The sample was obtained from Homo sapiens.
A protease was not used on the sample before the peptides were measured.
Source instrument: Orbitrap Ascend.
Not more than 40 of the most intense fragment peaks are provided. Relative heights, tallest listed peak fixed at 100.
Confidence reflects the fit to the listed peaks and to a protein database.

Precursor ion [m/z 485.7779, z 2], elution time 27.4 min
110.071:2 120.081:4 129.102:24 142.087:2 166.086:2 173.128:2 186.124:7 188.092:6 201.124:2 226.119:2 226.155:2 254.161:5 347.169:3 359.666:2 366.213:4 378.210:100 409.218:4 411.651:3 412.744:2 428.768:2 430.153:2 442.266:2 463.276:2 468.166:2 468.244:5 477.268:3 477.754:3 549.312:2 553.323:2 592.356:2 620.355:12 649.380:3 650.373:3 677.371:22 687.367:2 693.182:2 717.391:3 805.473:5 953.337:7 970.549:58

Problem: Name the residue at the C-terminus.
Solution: Phenylalanine (F)

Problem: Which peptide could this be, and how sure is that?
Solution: RPPPTAGKF [99%]

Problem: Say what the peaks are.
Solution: {"imm(F)": 120.081, "y1": 166.086, "b2": 254.161, "p-NH3++": 477.268, "b5": 549.312, "a6": 592.356, "b6": 620.355, "a7": 649.380, "b7": 677.371, "y7": 717.391, "b8": 805.473, "p": 970.549}